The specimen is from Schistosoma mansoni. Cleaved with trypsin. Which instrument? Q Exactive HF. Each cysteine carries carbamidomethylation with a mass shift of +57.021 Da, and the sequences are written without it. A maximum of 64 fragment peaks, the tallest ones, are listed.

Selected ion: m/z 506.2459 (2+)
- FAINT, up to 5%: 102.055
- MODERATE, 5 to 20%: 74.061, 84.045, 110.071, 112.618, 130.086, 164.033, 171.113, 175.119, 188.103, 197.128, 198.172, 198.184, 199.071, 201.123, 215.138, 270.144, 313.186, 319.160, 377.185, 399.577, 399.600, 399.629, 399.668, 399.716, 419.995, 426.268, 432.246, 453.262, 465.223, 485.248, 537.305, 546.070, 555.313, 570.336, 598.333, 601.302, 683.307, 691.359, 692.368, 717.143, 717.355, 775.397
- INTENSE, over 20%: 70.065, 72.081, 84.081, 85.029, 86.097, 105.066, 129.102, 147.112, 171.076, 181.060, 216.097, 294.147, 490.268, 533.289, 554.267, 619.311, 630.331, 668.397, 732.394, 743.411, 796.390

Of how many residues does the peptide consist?
A total of 8 residues.

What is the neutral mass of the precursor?
The value is 1010.477 Da, the product of (m/z − 1.00728) and 2.

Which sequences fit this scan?
SQLELM(+15.99)M(+15.99)K
Assignment confidence: 0.99

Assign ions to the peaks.
732.39 (y6-CH4SO), 216.10 (b2), 86.10 (L/I immonium), 796.39 (y6), 619.31 (y5-CH4SO), 129.10 (y1-H2O), 84.08 (K-NH3 immonium), 147.11 (y1), 490.27 (y4-CH4SO), 294.15 (y2), 554.27 (y4), 377.19 (y3-CH4SO), 130.09 (y1-NH3), 199.07 (b2-NH3), 683.31 (y5), 84.05 (E-H2O immonium), 188.10 (a2), 102.06 (E immonium)

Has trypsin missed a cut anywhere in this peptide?
No.

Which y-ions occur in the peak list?
y1, y2, y4, y5 and y6.

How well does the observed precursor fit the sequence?
Compared with the calculated m/z (506.2461), the error amounts to -0.4 ppm.